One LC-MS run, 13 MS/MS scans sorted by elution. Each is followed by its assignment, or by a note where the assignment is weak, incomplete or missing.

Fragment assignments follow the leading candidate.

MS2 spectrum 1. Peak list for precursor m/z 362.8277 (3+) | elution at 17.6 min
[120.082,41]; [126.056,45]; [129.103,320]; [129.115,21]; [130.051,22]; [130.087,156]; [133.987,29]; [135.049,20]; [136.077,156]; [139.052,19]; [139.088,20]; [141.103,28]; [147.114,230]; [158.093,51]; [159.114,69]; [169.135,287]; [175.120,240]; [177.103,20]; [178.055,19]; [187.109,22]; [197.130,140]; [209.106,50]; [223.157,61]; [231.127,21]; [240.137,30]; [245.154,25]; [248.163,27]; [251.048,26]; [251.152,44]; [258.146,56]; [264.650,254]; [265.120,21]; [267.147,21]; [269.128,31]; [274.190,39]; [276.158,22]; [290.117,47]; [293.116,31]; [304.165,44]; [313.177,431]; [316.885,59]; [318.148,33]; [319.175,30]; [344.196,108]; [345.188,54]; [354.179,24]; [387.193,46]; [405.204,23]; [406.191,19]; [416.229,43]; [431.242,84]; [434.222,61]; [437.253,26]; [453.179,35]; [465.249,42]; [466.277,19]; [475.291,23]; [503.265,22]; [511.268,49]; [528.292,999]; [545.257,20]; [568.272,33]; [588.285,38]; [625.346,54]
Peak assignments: y1 = 175.120; y2 = 274.190; y3 = 434.222; b2 = 209.106; b4 = 453.179; y1-NH3 = 158.093; y4-H2O = 545.257; imm R = 129.115
First choice: AHEDAEC[+57.0215]VR, moderate, 65%

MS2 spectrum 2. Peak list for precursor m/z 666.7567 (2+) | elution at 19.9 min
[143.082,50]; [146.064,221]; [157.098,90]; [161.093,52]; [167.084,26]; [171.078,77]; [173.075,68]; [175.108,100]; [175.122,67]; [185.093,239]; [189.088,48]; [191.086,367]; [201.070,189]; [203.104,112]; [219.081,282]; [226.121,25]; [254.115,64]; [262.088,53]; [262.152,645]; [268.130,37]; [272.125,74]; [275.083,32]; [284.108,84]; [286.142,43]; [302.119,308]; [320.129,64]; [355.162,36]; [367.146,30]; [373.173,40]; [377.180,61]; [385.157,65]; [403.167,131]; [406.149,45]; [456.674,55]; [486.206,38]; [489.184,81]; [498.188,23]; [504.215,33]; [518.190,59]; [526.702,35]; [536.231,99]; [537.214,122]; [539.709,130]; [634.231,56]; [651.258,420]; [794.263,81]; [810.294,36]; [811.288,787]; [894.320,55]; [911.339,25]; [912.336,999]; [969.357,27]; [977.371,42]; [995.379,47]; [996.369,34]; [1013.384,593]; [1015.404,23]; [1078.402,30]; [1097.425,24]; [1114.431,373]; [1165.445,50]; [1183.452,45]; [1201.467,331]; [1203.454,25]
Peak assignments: no ion series assigned
First choice: none found

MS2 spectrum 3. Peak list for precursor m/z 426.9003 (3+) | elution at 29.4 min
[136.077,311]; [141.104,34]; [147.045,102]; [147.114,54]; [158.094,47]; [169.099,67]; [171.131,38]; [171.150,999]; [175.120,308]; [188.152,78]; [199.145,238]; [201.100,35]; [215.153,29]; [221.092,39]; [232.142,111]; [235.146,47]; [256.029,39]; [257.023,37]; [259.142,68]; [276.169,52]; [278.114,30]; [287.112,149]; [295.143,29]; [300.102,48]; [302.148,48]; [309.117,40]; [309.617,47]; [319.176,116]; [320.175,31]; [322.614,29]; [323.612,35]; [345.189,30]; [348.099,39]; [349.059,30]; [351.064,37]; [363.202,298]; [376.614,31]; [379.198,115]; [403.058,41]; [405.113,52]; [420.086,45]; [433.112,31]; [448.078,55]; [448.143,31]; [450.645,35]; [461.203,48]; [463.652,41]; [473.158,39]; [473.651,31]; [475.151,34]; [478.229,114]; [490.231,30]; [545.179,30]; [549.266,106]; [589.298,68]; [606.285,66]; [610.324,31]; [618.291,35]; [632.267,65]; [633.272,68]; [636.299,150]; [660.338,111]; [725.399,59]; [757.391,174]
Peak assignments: no ion series assigned
First choice: unknown

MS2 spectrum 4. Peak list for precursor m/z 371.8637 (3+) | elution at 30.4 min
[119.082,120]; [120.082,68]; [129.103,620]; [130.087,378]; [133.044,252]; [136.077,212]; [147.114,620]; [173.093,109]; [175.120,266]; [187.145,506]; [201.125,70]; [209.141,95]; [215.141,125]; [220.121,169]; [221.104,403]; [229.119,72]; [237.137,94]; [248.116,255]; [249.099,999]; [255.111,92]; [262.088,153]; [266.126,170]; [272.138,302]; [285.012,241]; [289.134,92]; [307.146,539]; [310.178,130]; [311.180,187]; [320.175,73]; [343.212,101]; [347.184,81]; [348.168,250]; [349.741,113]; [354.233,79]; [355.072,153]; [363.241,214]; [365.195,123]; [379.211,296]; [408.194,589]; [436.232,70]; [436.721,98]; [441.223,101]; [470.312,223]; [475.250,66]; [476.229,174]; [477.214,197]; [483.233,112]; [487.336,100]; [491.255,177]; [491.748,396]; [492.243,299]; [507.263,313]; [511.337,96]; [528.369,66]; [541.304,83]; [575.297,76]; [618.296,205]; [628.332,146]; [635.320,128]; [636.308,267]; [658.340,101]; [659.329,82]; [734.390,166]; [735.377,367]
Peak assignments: no ion series assigned
First choice: no peptide assigned

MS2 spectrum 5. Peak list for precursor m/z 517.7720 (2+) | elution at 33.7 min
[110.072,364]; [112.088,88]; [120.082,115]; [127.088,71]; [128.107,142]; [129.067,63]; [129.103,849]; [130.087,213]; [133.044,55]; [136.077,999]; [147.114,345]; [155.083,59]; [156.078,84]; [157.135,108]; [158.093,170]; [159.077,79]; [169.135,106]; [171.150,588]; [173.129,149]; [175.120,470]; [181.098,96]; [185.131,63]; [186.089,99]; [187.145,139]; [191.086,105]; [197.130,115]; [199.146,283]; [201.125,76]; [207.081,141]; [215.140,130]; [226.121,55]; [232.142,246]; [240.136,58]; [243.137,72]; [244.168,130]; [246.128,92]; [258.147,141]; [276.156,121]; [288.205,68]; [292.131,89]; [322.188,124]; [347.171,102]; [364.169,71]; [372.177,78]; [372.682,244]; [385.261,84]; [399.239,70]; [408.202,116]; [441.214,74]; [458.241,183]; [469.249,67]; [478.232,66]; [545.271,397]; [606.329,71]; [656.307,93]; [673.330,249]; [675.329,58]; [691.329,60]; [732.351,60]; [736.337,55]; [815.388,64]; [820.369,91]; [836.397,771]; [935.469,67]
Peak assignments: y1 = 175.120; y4 = 458.241; y5 = 545.271; y6 = 673.330; y7 = 836.397; y8 = 935.469; b2 = 199.146; y1-NH3 = 158.093; y4-NH3 = 441.214; y6-NH3 = 656.307; a2 = 171.150; PG-CO internal = 127.088; PG internal = 155.083; YQ internal = 292.131; VYQS internal = 478.232; imm R-NH3 = 112.088; imm Y = 136.077
First choice: VVYQSPGER, strong, 95%

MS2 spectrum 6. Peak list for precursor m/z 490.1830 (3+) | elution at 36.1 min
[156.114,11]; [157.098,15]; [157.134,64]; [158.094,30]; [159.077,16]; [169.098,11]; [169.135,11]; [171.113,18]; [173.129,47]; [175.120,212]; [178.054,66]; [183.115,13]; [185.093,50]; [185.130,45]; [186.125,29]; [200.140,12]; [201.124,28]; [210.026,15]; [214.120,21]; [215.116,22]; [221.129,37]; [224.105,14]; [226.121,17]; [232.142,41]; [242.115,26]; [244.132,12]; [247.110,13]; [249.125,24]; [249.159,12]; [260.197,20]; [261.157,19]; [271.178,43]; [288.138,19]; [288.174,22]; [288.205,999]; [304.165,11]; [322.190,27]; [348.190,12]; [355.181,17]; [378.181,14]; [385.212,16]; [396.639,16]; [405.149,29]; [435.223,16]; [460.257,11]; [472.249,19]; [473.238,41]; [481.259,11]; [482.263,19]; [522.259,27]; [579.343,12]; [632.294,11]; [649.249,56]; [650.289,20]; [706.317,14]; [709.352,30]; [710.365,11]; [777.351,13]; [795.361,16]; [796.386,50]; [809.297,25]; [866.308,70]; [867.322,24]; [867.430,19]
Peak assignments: no ion series assigned
First choice: no reliable match

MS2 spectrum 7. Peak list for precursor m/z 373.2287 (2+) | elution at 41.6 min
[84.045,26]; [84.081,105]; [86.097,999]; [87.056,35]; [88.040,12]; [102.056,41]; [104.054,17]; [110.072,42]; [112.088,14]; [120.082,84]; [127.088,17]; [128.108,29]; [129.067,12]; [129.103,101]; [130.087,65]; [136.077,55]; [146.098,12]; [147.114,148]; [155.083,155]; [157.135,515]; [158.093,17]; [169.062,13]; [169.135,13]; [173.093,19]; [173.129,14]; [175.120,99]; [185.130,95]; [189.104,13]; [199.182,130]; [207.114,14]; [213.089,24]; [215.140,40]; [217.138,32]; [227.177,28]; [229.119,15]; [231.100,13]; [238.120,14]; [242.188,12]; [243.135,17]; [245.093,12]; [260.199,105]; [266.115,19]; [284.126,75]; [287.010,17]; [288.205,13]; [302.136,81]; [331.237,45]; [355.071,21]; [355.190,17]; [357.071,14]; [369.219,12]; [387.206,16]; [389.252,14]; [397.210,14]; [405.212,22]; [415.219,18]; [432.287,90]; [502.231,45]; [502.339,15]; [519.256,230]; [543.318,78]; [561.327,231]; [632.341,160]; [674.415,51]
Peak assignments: y1 = 147.114; y2 = 260.199; y3 = 331.237; y4 = 432.287; y5 = 561.327; y6 = 674.415; b2 = 185.130; b4 = 415.219; y1-H2O = 129.103; y1-NH3 = 130.087; y2-H2O = 242.188; y5-H2O = 543.318; b4-H2O = 397.210; a2 = 157.135; TA-H2O internal = 155.083; TA internal = 173.093; ET-H2O internal = 213.089; LE-CO internal = 215.140; ET internal = 231.100; LE internal = 243.135; ETA-H2O internal = 284.126; ETA internal = 302.136; imm E-H2O = 84.045; imm K-NH3 = 84.081; imm L/I = 86.097; imm E = 102.056
First choice: ALETALK, strong, 95%

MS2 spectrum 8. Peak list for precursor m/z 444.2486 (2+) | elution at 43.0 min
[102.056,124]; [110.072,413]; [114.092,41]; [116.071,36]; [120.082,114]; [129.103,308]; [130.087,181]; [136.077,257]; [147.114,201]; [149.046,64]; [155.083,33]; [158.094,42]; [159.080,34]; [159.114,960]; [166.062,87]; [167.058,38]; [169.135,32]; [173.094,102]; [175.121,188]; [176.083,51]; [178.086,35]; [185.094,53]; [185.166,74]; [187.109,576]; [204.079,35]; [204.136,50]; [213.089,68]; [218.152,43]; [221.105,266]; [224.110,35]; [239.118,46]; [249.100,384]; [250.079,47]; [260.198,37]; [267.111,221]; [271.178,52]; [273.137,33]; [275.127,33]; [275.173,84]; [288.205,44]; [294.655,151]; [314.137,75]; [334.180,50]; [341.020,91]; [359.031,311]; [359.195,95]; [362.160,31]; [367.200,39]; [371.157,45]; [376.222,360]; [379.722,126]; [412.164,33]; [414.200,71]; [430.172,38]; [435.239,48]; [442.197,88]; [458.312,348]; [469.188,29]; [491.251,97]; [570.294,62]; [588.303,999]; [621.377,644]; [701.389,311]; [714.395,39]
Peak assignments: y1 = 147.114; y2 = 218.152; y3 = 275.173; y4 = 376.222; y5 = 491.251; y6 = 588.303; y6^2 = 294.655; y7 = 701.389; b2 = 187.109; y1-H2O = 129.103; y1-NH3 = 130.087; y4-NH3 = 359.195; y6-H2O = 570.294; a2 = 159.114; p-H2O^2 = 435.239; PD-CO internal = 185.094; PD internal = 213.089; PDT internal = 314.137; PDTG internal = 371.157; PDTGA internal = 442.197
First choice: SVIPDTGAK, very strong, 99%

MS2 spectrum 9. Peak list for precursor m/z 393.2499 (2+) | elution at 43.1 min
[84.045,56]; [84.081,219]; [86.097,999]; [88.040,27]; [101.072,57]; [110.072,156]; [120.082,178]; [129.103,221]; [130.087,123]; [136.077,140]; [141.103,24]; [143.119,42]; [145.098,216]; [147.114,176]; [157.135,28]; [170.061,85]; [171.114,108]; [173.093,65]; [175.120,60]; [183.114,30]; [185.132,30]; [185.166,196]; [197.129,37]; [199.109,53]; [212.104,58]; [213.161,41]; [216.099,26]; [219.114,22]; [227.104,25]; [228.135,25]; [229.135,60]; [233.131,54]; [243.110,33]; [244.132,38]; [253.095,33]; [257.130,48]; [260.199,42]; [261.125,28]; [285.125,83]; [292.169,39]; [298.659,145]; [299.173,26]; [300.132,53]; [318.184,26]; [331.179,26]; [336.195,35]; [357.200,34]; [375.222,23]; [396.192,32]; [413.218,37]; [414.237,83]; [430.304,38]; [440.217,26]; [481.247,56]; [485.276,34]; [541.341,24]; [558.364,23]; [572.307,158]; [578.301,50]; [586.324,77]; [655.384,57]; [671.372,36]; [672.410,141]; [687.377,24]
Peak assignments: y1 = 147.114; y2 = 260.199; y4 = 430.304; y5 = 558.364; y6 = 672.410; b2 = 228.135; b4 = 413.218; y1-H2O = 129.103; y1-NH3 = 130.087; y5-NH3 = 541.341; y6-NH3 = 655.384; b4-NH3 = 396.192; QGL internal = 299.173; NQG internal = 300.132; imm Q-NH3 = 84.045; imm K-NH3 = 84.081; imm L/I = 86.097; imm Q = 101.072
First choice: INQGLIK, strong, 95%

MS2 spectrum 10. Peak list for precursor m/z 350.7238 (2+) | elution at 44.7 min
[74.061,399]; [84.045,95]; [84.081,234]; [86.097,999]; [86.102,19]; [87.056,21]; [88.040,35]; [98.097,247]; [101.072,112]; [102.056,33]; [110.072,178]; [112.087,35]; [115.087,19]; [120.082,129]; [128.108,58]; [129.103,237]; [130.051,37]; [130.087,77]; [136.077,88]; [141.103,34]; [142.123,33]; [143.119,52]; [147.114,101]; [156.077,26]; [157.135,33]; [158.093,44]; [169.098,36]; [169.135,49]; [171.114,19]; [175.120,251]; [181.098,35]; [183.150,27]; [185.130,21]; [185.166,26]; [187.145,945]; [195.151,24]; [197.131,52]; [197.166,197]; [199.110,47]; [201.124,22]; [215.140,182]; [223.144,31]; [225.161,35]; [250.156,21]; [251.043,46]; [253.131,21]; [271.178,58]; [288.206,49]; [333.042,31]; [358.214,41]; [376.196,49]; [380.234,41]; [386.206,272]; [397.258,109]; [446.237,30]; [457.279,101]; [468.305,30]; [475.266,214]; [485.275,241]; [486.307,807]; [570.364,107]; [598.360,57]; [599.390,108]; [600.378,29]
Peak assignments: no ion series assigned
First choice: unassigned

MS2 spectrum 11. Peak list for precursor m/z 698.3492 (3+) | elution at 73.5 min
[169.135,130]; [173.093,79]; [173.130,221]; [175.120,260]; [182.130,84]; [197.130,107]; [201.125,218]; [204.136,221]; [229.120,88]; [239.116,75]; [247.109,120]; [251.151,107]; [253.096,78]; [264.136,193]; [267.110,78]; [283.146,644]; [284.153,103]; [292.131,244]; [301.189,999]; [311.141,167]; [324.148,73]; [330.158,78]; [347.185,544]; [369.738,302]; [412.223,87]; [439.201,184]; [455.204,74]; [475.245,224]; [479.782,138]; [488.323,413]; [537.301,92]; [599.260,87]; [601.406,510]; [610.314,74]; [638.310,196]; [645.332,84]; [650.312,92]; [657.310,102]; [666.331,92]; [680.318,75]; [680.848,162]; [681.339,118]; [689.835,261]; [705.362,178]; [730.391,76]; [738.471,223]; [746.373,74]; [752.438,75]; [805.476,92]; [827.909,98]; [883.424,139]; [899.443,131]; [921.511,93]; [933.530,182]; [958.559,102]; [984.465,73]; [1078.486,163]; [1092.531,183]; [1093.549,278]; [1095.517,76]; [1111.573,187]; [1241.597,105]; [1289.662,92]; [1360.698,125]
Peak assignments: no ion series assigned
First choice: none found

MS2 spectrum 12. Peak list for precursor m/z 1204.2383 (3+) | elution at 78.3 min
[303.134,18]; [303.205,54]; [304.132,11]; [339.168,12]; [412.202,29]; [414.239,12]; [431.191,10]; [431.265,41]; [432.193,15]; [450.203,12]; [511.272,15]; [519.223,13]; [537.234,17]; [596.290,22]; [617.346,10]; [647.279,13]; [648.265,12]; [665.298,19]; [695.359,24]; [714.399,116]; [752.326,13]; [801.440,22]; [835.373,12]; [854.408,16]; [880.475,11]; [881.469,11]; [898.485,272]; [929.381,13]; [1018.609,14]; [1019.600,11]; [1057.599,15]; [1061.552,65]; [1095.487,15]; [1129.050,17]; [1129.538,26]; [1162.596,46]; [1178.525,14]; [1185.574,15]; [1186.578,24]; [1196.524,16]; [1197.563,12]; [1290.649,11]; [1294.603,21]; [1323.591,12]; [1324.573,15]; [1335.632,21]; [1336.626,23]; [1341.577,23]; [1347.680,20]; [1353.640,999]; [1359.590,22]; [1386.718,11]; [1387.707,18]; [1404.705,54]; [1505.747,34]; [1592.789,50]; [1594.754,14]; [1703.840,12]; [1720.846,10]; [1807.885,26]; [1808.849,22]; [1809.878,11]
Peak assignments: no ion series assigned
First choice: none found

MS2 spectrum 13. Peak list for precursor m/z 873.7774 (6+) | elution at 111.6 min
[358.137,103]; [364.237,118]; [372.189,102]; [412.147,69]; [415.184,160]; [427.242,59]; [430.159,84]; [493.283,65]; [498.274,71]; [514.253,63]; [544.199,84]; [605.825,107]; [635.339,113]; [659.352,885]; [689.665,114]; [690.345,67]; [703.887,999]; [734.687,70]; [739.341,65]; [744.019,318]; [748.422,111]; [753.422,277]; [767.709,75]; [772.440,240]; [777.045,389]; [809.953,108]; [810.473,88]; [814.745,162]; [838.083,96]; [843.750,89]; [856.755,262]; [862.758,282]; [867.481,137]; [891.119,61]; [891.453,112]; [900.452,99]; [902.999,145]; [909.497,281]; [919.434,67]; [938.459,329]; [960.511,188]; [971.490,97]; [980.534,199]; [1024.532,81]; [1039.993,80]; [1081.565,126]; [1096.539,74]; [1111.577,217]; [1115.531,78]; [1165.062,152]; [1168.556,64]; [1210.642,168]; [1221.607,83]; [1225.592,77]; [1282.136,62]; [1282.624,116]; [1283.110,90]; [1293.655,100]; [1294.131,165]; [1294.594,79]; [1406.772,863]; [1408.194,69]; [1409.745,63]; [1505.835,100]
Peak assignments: no ion series assigned
First choice: unassigned

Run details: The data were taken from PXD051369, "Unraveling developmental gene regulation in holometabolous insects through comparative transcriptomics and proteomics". Species: Bombyx mori. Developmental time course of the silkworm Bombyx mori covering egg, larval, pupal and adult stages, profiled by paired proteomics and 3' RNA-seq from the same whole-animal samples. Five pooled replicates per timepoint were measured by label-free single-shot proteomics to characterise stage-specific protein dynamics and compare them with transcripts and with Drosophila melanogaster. Recorded for this sample: material: whole animal; time: egg, freshly laid (white); stage: egg. Proteins were proteolysed with trypsin. Instrument: Orbitrap Exploris 480 (fragmentation by HCD).